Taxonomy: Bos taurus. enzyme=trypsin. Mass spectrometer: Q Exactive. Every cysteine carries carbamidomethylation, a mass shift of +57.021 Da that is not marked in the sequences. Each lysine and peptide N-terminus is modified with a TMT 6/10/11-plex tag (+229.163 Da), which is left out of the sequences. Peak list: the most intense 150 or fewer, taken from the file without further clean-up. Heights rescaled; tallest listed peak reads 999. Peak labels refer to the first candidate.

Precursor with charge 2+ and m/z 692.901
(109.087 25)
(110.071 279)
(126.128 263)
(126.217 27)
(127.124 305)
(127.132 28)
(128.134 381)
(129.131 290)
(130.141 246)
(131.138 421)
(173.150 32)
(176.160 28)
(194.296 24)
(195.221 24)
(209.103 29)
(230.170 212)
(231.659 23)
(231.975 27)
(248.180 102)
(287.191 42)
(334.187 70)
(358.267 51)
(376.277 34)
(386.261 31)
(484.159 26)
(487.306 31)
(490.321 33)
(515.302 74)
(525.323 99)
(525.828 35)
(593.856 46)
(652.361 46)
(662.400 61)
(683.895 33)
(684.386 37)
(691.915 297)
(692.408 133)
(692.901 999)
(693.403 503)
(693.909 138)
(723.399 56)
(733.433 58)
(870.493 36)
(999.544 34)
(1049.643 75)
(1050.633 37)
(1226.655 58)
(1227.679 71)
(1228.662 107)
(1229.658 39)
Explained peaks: y1 +K 376.277; y2 +N 490.321; y4 +TA 662.400; y5 +A 733.433; y6 +H 870.493; y7 +E 999.544; b1 +G 287.191; b2 +V 386.261; b3 +E 515.302; b4 +H 652.361; b5 +A 723.399; a2 358.267; a3 487.306; p-H2O²⁺ 683.895; p-NH3²⁺ 684.386; p²⁺ 692.901; int. HA 209.103; immonium H 110.071; whole tag 230.170; tag reporter 126.128; tag reporter 127.124; tag reporter 127.132; tag reporter 128.134; tag reporter 129.131; tag reporter 130.141; tag reporter 131.138; p²⁺+i 693.403; p²⁺+2i 693.909
Match: GVEHATANK, 0.99
PTMs: only the fixed ones; Theoretical neutral mass: 1383.7876 Da; Explained intensity: 77%; Bonds covered: 7 of 8; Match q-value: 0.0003; Taxon: Bos taurus; Neutral mass: 1383.787 Da; Order not shown by the fragments: T6-A7